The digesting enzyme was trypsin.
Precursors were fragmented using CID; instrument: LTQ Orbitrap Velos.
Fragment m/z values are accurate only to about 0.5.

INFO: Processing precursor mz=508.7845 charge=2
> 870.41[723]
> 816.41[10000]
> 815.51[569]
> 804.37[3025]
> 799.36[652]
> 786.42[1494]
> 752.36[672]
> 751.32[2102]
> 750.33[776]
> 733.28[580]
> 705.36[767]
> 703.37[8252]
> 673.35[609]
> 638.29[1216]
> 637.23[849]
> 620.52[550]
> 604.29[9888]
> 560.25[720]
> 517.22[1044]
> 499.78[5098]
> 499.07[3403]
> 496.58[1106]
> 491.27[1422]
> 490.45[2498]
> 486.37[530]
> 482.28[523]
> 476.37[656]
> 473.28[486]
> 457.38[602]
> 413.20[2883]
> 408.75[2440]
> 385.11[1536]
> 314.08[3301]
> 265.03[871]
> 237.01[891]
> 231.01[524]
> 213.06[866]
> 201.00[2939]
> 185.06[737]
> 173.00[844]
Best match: AELVSEVAAK
Probability: 0.99
PTMs: none
Monoisotopic mass: 1015.5550 Da
Precursor mass error: -0.5 ppm
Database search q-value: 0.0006
Neutral mass: 1015.554 Da
Order not fixed by the main ion series: E6-A9
Ion assignments: 517.22 y5 | 604.29 y6 | 703.37 y7 | 816.41 y8 | 408.75 y8++ | 473.28 y9++ | 201.00 b2 | 314.08 b3 | 413.20 b4 | 870.41 b9 | 482.28 b5-H2O | 173.00 a2 | 385.11 a4 | 499.78 p-H2O++